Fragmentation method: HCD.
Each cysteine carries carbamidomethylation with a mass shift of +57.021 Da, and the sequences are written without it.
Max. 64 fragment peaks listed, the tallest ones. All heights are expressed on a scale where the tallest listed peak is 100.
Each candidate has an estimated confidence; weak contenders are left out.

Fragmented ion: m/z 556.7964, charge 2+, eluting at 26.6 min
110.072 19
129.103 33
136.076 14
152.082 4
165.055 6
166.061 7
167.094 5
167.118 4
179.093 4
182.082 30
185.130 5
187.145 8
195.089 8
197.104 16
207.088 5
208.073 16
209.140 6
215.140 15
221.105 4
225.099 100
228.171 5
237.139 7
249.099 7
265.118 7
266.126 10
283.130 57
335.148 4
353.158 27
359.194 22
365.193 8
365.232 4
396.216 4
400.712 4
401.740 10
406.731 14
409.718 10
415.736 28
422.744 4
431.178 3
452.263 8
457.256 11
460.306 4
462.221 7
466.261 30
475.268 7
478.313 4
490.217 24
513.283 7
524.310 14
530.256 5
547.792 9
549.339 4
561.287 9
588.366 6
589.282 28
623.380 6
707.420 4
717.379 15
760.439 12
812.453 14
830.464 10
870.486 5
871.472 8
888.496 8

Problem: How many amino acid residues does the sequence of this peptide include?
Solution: Residues: 9.

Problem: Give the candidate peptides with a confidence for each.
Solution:
1. SHQHVKITY (confident)

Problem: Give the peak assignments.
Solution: Imm-H at 110.072 | Imm-Y at 136.076 | y1 at 182.082 | int. IT-CO at 187.145 | a2 at 197.104 | b2-H2O at 207.088 | int. IT at 215.140 | b2 at 225.099 | int. VK at 228.171 | y2-H2O at 265.118 | int. HQ at 266.126 | y2 at 283.130 | b3-H2O at 335.148 | b3 at 353.158 | b6 2+ at 359.194 | int. QHV at 365.193 | int. HVK at 365.232 | y3 at 396.216 | b7-H2O 2+ at 406.731 | b7 2+ at 415.736 | b8-H2O 2+ at 457.256 | a4 at 462.221 | b8 2+ at 466.261 | int. HVKI at 478.313 | b4 at 490.217 | y8 2+ at 513.283 | y4 at 524.310 | precursor-H2O 2+ at 547.792 | a5 at 561.287 | b5 at 589.282 | y5 at 623.380 | b6 at 717.379 | y6 at 760.439 | b7-H2O at 812.453 | b7 at 830.464 | y7-H2O at 870.486 | y7-NH3 at 871.472 | y7 at 888.496

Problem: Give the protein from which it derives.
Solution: Vitamin K-dependent gamma-carboxylase (GGCX, P38435), residues 407 to 415.

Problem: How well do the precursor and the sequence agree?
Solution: Error in ppm: +0.7 (calculated m/z 556.7960).